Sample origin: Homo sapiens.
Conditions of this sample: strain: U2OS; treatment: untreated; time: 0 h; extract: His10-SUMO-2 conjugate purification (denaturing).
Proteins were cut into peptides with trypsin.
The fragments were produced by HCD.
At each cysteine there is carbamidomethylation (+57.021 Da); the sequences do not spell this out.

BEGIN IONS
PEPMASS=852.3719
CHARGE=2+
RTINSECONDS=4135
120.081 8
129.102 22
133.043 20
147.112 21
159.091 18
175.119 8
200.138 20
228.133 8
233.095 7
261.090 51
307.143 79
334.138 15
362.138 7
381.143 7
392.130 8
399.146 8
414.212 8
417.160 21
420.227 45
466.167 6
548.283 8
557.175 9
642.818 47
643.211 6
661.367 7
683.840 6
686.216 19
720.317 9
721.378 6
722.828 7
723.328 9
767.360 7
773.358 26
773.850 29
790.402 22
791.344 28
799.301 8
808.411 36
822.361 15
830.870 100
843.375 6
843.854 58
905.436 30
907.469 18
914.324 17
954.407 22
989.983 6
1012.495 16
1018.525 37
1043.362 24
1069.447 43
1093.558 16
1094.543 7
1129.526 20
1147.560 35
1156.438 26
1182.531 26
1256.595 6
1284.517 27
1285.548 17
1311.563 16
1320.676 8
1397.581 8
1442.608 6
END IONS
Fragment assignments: 147.112: y1+ +K; 307.143: y2+ +C; 420.227: y3+ +L; 548.283: y4+ +Q; 661.367: y5+ +L; 790.402: y6+ +E; 905.436: y7+ +D; 1018.525: y8+ +L; 1147.560: y9+ +E; 642.818: y10++ +H; 722.828: y11++ +C; 773.358: y12++ +T; 557.175: b4+; 686.216: b5+ +E; 799.301: b6+ +L; 914.324: b7+ +D; 1043.362: b8+ +E; 1156.438: b9+ +L; 1284.517: b10+ +Q; 1397.581: b11+ +L; 129.102: y1-H2O+; 392.130: a3+; 843.375: parent-H2O++; 843.854: parent-NH3++; 133.043: immonium C(cam); 723.328: y11++ M+1
First choice: (carb)-DTCHELDELQLCK [99%]
Mods: carbamylation on the N-terminus
Formula: C68H110N20O27S2
Mass error: +0.1 ppm
Share of listed intensity explained: 49%
From protein: Zinc finger MYND domain-containing protein 11 (ZMYND11, Q15326)
Species: Homo sapiens
Neutral mass: 1702.729 Da
Residues whose order the peaks leave open: none